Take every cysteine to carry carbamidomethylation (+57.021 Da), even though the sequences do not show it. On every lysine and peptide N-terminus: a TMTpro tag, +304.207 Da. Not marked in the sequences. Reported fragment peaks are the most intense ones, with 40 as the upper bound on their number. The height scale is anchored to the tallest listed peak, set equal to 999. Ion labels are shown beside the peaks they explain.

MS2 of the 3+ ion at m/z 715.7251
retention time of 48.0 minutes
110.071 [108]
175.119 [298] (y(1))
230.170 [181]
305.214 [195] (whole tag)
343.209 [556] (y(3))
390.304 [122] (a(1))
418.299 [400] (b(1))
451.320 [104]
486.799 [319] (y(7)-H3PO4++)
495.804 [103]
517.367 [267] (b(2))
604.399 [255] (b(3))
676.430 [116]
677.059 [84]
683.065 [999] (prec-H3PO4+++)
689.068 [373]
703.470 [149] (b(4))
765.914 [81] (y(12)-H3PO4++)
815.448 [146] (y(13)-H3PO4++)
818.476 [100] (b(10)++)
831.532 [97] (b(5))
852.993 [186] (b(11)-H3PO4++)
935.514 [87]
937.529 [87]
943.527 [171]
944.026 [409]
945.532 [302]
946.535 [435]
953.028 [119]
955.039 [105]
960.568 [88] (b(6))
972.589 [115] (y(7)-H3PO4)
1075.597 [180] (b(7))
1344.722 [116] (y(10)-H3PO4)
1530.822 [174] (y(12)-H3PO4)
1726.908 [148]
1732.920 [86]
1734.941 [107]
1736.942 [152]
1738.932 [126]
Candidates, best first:
* LVSVQEDAGKS[Phospho]PAR, 99%
Modified residues: phosphorylation on S11 | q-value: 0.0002 | Species: Homo sapiens

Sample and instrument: Sample organism: Homo sapiens. Conditions of this sample: strain: HEC-50B; material: cells; time: 12 days culture; extract: phosphopeptides (Fe-NTA enrichment); mixed conditions: wild type and MAPK14 knockout, 2D monolayer and 3D spheroid; fraction: 1. The protease here was trypsin. MS instrument: Orbitrap Exploris 480 | fragmentation: HCD.